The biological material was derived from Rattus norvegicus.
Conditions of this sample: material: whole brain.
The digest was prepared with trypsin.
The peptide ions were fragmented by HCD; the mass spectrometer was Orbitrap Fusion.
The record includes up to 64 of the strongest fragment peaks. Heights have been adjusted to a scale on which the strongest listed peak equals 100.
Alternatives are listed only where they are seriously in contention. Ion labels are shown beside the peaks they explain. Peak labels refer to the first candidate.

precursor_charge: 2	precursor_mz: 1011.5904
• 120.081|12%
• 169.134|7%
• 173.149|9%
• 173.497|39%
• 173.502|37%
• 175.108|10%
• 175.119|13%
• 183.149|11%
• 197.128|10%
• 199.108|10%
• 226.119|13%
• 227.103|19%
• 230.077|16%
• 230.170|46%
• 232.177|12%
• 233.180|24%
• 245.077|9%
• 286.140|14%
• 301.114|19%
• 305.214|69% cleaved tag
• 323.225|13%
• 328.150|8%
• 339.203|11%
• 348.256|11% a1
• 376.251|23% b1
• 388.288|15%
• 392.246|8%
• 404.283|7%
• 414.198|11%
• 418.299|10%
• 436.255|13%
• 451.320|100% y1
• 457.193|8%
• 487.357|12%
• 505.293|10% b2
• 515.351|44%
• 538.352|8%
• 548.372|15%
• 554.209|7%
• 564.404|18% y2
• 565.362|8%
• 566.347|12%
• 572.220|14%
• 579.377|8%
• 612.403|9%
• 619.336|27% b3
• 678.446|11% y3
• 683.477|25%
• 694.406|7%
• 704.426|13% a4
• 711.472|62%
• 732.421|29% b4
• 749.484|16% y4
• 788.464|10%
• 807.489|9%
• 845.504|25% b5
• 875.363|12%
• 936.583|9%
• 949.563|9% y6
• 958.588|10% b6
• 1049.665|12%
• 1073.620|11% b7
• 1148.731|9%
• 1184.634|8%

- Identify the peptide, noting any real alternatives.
  1. [TMTpro]-AENLLLDAEANIK[TMTpro] (very strong, 99%)